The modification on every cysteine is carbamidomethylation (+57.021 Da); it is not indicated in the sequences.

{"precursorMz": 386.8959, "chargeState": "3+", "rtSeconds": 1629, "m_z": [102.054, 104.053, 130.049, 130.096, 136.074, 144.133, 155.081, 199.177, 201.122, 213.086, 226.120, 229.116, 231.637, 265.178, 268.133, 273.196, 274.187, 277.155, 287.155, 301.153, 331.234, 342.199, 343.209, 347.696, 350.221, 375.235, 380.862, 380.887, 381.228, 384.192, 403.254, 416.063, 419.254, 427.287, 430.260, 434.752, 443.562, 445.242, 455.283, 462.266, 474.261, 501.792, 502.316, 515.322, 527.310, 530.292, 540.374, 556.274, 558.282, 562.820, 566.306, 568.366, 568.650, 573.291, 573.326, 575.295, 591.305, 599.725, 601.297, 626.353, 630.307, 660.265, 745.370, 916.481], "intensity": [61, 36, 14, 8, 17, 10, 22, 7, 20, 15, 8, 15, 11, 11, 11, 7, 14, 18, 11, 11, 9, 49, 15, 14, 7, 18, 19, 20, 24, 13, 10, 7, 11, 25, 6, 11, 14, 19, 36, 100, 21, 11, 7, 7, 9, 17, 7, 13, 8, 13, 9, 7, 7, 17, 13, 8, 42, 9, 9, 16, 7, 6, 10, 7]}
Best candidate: ILDLIESGKK(+43.01)
Probability: 85%
Could also be: ILDLIESGK(+43.01)K [5%]
PTMs: carbamylation on K10; Elemental formula: C51H91N13O17; Calculated monoisotopic mass: 1157.6656 Da; Error: +0.2 ppm; Matched intensity: 39%; Protein match: Aldehyde dehydrogenase 1A1 (ALDH1A1, P00352); Location: 354-363; Precursor neutral mass: 1157.666 Da; Order not fixed by the main ion series: I1-D3, G8-K10
Explained peaks for the first candidate:
102.054: immonium E
199.177: a2+
231.637: y4++
342.199: b3+
375.235: y3+
380.887: parent-H2O+++
427.287: a4+
455.283: b4+
462.266: y4+
540.374: a5+
568.366: b5+
573.291: y5-H2O+
591.305: y5+

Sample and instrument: The sample was prepared from Homo sapiens. Proteomic effects of CRISPR/Cas9-mediated POR knockdown in the human hepatic cell line HepaRG were studied. Two independent POR knockdown lines were compared with a vector control line using label-free LC-MS/MS, with three biological replicates each. Conditions of this sample: strain: HepaRG; material: differentiated HepaRG cells; genotype: vector control. Proteins were cut into peptides with trypsin. Instrument = 6550 iFunnel Q-TOF LC/MS.